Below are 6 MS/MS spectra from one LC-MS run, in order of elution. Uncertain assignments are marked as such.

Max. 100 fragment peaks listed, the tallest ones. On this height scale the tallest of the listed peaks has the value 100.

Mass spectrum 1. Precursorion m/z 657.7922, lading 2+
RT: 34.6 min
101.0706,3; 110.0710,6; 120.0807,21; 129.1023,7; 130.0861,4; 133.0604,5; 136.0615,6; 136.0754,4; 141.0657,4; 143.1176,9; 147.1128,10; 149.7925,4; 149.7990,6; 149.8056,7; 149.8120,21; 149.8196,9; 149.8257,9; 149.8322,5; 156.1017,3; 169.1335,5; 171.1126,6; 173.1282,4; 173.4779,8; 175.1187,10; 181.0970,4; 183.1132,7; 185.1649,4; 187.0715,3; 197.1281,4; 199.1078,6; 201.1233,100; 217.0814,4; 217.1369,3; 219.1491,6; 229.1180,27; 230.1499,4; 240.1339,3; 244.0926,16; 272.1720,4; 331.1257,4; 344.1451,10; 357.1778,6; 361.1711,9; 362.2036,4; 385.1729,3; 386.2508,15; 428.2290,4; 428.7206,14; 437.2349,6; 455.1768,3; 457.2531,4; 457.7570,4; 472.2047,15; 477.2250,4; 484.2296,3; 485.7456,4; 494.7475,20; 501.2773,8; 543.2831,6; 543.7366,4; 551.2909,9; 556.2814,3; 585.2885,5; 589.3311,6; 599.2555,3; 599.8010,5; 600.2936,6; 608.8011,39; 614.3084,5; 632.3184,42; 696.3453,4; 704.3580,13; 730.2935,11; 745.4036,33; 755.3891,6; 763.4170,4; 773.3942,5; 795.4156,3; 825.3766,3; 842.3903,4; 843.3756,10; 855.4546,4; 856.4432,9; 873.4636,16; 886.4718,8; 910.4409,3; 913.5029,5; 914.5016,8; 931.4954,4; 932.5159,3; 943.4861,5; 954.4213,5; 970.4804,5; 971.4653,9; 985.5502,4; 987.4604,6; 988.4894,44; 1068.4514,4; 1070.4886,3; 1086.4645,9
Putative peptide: DIDQLMDRT[Phospho]K
Estimated probability: 0.99
Modifications: phosphorylation on T9 | Monoisotopic mass: 1313.5687 Da | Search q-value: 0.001
Fragment matches: 147.1128 = y(1) +K; 484.2296 = y(3) +RT[Phospho]; 599.2555 = y(4) +D; 730.2935 = y(5) +M; 843.3756 = y(6) +L; 1086.4645 = y(8) +DQ; 543.7366 = y(8)^2; 229.1180 = b(2) +DI; 344.1451 = b(3) +D; 472.2047 = b(4) +Q; 585.2885 = b(5) +L; 987.4604 = b(8) +MDR; 129.1023 = y(1)-H2O; 130.0861 = y(1)-NH3; 230.1499 = y(2)-H3PO4; 386.2508 = y(3)-H3PO4; 501.2773 = y(4)-H3PO4; 632.3184 = y(5)-H3PO4; 745.4036 = y(6)-H3PO4; 825.3766 = y(6)-H2O; 873.4636 = y(7)-H3PO4; 437.2349 = y(7)-H3PO4^2; 988.4894 = y(8)-H3PO4; 1068.4514 = y(8)-H2O; 494.7475 = y(8)-H3PO4^2; 551.2909 = y(9)-H3PO4^2; 455.1768 = b(4)-NH3; 1070.4886 = b(9)-H3PO4; 201.1233 = a(2); 608.8011 = precursor-H3PO4^2; 244.0926 = internal-DQ; 357.1778 = internal-IDQ; 101.0706 = imm Q

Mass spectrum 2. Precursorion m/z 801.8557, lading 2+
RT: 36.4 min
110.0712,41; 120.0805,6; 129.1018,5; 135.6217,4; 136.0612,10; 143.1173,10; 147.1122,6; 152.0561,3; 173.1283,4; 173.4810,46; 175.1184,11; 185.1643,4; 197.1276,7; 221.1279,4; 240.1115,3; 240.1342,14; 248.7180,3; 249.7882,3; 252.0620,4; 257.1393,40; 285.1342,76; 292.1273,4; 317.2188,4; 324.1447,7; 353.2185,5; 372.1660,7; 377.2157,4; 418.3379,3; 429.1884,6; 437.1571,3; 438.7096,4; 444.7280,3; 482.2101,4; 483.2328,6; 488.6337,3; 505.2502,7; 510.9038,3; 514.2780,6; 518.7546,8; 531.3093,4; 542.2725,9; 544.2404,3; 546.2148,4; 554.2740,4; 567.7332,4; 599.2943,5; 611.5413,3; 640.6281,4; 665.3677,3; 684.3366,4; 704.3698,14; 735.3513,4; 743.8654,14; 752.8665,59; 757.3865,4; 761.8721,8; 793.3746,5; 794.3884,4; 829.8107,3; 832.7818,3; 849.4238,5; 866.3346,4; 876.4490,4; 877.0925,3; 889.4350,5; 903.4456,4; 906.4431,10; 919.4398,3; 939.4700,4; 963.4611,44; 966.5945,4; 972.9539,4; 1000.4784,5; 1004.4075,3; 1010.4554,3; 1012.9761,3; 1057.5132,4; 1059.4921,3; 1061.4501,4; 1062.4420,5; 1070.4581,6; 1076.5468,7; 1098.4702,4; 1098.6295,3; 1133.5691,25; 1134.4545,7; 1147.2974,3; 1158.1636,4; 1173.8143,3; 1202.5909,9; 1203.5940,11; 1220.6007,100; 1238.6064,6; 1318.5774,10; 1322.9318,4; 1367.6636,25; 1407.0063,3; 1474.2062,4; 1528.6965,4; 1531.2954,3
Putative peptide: HFSGIGGSSAVGFGS[Phospho]R
Estimated probability: 0.98
Modifications: phosphorylation on S15 | Monoisotopic mass: 1601.6988 Da | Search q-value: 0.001
Fragment matches: 175.1184 = y(1) +R; 546.2148 = y(4) +FGS[Phospho]; 1004.4075 = y(10); 1061.4501 = y(11) +G; 1318.5774 = y(14) +SGI; 285.1342 = b(2) +HF; 372.1660 = b(3) +S; 429.1884 = b(4) +G; 542.2725 = b(5) +I; 599.2943 = b(6) +G; 1000.4784 = b(11); 1057.5132 = b(12) +G; 505.2502 = y(5)-H3PO4; 849.4238 = y(9)-H3PO4; 906.4431 = y(10)-H3PO4; 963.4611 = y(11)-H3PO4; 1076.5468 = y(12)-H3PO4; 1133.5691 = y(13)-H3PO4; 1220.6007 = y(14)-H3PO4; 1367.6636 = y(15)-H3PO4; 684.3366 = y(15)-H3PO4^2; 257.1393 = a(2); 514.2780 = a(5); 752.8665 = precursor-H3PO4^2; 292.1273 = internal-FSG; 110.0712 = imm H; 120.0805 = imm F

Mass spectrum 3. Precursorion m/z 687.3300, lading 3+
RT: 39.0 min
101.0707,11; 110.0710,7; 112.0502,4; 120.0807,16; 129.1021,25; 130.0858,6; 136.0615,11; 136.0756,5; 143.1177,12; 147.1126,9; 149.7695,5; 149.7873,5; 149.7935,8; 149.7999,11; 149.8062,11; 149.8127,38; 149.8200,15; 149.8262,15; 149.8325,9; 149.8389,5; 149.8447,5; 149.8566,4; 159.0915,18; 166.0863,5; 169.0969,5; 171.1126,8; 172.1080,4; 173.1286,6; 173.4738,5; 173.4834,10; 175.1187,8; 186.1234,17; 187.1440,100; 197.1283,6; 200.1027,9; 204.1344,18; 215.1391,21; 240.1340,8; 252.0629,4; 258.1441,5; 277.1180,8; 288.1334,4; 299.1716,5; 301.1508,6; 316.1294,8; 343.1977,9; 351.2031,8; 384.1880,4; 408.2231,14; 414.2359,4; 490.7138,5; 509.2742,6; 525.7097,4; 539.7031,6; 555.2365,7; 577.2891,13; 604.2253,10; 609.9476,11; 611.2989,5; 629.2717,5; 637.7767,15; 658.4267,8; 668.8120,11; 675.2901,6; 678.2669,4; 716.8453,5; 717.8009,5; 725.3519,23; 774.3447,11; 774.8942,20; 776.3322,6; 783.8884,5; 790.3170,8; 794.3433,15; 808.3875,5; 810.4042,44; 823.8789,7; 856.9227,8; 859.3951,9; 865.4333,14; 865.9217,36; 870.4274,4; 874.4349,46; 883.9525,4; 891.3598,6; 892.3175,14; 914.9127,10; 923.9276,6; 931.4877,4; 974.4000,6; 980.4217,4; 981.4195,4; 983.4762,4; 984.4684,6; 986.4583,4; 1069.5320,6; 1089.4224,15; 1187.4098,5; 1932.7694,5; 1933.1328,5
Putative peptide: TIQAVLDREQES[Phospho]TTGFGK
Estimated probability: 0.70
Alternative assignments: TIQAVLDREQEST[Phospho]TGFGK 0.25
The peaks do not settle the modification site.
Fragment matches for the leading candidate: 147.1126 = y(1) +K; 204.1344 = y(2) +G; 351.2031 = y(3) +F; 408.2231 = y(4) +G; 509.2742 = y(5) +T; 717.8009 = y(12)^2; 774.3447 = y(13)^2 +L; 823.8789 = y(14)^2 +V; 859.3951 = y(15)^2 +A; 215.1391 = b(2) +TI; 343.1977 = b(3) +Q; 414.2359 = b(4) +A; 129.1021 = y(1)-H2O; 130.0858 = y(1)-NH3; 186.1234 = y(2)-H2O; 808.3875 = y(8)-H3PO4; 611.2989 = y(11)-H3PO4^2; 668.8120 = y(12)-H3PO4^2; 725.3519 = y(13)-H3PO4^2; 774.8942 = y(14)-H3PO4^2; 810.4042 = y(15)-H3PO4^2; 874.4349 = y(16)-H3PO4^2; 914.9127 = y(16)-NH3^2; 197.1283 = b(2)-H2O; 187.1440 = a(2); 299.1716 = internal-QAV; 101.0707 = imm Q; 120.0807 = imm F

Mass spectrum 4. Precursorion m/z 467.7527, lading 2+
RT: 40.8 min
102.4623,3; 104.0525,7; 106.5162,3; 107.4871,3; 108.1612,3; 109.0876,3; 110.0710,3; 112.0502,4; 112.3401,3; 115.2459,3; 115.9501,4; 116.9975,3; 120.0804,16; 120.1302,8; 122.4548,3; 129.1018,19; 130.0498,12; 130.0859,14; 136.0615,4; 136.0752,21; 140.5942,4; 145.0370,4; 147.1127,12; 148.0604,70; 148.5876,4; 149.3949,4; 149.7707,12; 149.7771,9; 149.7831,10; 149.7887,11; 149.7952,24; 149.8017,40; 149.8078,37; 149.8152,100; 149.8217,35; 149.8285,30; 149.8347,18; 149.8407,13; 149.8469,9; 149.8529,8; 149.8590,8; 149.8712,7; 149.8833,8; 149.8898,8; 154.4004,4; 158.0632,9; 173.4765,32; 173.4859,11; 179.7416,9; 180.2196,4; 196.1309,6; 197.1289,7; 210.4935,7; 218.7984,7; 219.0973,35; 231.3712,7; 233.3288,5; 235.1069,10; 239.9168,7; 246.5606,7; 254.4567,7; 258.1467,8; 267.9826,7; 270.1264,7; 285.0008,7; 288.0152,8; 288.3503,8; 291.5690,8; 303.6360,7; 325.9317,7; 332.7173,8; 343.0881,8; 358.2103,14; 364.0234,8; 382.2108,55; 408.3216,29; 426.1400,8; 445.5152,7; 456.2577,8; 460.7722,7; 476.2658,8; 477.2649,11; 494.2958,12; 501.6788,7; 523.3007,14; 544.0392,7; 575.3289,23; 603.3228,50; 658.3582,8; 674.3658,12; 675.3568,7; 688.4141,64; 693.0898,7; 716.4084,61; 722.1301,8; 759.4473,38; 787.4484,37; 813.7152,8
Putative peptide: ERLGFLAE
Estimated probability: 0.75
Alternative assignments: RELGFLAE 0.10
The peaks leave doubt about the order of one residue pair.
Fragment matches for the leading candidate: 148.0604 = y(1) +E; 219.0973 = y(2) +A; 456.2577 = b(4); 603.3228 = b(5) +F; 716.4084 = b(6) +L; 787.4484 = b(7) +A; 130.0498 = y(1)-H2O; 382.2108 = b(3)-NH3; 575.3289 = a(5); 688.4141 = a(6); 759.4473 = a(7); 120.0804 = imm F

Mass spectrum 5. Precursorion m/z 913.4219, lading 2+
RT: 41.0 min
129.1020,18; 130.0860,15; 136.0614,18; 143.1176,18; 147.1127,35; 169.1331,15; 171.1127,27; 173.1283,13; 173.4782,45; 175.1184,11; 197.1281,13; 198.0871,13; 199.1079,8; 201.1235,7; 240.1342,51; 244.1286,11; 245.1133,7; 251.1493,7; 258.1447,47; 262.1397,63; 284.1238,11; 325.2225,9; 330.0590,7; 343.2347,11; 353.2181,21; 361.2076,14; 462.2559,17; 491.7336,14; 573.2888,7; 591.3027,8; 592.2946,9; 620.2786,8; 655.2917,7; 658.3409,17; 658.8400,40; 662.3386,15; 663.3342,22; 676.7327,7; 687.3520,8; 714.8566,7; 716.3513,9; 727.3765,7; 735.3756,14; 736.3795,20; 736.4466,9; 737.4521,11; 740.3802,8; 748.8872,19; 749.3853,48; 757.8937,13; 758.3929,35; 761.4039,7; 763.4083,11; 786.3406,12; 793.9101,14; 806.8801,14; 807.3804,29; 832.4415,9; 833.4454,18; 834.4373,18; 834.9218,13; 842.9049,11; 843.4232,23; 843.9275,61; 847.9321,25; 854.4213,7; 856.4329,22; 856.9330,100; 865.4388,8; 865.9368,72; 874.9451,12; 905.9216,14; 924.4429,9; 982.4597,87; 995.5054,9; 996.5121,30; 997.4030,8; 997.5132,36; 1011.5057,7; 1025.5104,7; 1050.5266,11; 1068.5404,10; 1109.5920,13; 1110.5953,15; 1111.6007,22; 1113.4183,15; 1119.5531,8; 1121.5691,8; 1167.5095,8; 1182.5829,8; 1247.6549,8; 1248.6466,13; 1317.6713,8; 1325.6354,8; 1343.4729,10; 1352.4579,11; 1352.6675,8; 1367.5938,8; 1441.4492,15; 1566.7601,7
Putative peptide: GSAPTS[Phospho]HLYAVAETVDK
Estimated probability: 0.65
Alternative assignments: GSAPT[Phospho]SHLYAVAETVDK 0.15; GS[Phospho]APTSHLYAVAETVDK 0.05
The peaks do not settle the modification site.
Fragment matches for the leading candidate: 147.1127 = y(1) +K; 262.1397 = y(2) +D; 361.2076 = y(3) +V; 462.2559 = y(4) +T; 591.3027 = y(5) +E; 662.3386 = y(6) +A; 761.4039 = y(7) +V; 832.4415 = y(8) +A; 995.5054 = y(9) +Y; 129.1020 = y(1)-H2O; 130.0860 = y(1)-NH3; 244.1286 = y(2)-H2O; 245.1133 = y(2)-NH3; 573.2888 = y(5)-H2O; 198.0871 = b(3)-H2O; 620.2786 = b(7)-H3PO4

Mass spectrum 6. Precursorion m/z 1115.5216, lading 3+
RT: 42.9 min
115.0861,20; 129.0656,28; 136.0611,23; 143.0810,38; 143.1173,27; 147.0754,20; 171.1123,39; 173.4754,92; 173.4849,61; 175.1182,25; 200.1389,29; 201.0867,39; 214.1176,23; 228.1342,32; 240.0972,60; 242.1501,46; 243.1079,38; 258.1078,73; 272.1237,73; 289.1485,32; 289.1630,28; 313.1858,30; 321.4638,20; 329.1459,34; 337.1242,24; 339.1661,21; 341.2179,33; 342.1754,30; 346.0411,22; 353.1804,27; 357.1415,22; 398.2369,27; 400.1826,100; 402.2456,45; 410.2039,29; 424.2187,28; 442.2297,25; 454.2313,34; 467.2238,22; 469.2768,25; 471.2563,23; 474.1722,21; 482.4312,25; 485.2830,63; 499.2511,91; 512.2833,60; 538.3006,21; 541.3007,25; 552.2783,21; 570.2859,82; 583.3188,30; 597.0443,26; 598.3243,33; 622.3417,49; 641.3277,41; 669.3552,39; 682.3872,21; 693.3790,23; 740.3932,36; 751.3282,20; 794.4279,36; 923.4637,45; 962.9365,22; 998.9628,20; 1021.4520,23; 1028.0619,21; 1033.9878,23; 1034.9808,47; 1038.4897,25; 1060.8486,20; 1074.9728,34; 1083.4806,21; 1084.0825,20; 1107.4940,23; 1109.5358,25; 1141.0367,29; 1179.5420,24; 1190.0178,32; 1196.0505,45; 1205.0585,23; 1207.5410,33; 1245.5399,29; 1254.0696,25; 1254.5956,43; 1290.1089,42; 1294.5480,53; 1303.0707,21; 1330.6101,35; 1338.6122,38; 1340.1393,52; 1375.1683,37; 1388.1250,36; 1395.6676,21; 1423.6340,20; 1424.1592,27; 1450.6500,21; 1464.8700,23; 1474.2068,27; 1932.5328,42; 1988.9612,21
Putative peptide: AAEQVAVAVQNVAAGSEQQAQSADETAHT[Phospho]LNR
Estimated probability: 0.99
Modifications: phosphorylation on T29 | Monoisotopic mass: 3343.5430 Da
Fragment matches: 175.1182 = y(1) +R; 289.1630 = y(2) +N; 402.2456 = y(3) +L; 1021.4520 = y(8); 1294.5480 = y(11) +SAD; 1303.0707 = y(24)^2; 1338.6122 = y(25)^2 +A; 1388.1250 = y(26)^2 +V; 1423.6340 = y(27)^2 +A; 143.0810 = b(2) +AA; 272.1237 = b(3) +E; 400.1826 = b(4) +Q; 499.2511 = b(5) +V; 570.2859 = b(6) +A; 669.3552 = b(7) +V; 740.3932 = b(8) +A; 485.2830 = y(4)-H3PO4; 622.3417 = y(5)-H3PO4; 693.3790 = y(6)-H3PO4; 794.4279 = y(7)-H3PO4; 923.4637 = y(8)-H3PO4; 1038.4897 = y(9)-H3PO4; 1395.6676 = y(13)-H3PO4; 962.9365 = y(18)-H3PO4^2; 1033.9878 = y(20)-H3PO4^2; 552.2783 = b(6)-H2O; 115.0861 = a(2); 471.2563 = a(5); 1109.5358 = precursor-H2O^3; 242.1501 = internal-AVA; 329.1459 = internal-AEQ; 341.2179 = internal-VAVA; 342.1754 = internal-VQN; 398.2369 = internal-QVAV

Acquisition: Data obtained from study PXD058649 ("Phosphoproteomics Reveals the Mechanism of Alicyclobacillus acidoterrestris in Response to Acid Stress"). The sample derives from Alicyclobacillus acidoterrestris. The peptides come from proteins digested with trypsin. Acquisition details: instrument Q Exactive HF, fragmentation HCD.